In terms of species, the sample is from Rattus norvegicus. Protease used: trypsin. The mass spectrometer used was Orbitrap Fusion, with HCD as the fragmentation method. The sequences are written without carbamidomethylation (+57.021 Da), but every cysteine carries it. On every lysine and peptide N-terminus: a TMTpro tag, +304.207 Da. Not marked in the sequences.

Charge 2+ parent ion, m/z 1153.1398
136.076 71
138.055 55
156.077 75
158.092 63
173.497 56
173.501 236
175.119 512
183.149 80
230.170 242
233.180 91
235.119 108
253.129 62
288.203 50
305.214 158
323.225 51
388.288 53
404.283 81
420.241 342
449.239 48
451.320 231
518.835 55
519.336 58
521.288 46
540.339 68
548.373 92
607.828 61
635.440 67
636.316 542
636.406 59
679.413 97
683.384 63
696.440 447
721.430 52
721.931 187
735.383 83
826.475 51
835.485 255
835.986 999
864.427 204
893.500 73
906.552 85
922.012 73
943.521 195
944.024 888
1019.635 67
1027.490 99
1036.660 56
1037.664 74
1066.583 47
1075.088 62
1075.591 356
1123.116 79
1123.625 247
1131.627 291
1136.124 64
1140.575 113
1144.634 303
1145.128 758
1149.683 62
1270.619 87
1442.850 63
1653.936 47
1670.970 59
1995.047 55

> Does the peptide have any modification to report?
Negative.

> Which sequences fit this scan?
DTDVEYLEIARPPLTLR (confidence 99%)

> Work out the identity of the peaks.
136.08: imm. Y, 158.09: y(1)-NH3, 175.12: y(1), 288.20: y(2), 305.21: whole tag, 420.24: b(1), 518.84: y(9)++, 519.34: y(9)++ isotope, 521.29: b(2), 636.32: b(3), 679.41: y(6)-NH3, 696.44: y(6), 721.43: y(12)++, 735.38: b(4), 826.48: y(14)-H2O++, 835.49: y(14)++, 864.43: b(5), 906.55: y(8)-NH3, 943.52: y(16)++, 1019.64: y(9)-NH3, 1027.49: b(6), 1036.66: y(9), 1140.58: b(7), 1144.63: precursor-NH3++, 1145.13: precursor-NH3++ isotope

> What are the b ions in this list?
b1, b2, b3, b4, b5, b6 and b7.

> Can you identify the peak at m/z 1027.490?
m/z: 1027.490 | Ion: b(6) | Description: the first 6 residues (DTDVEY), charge 1+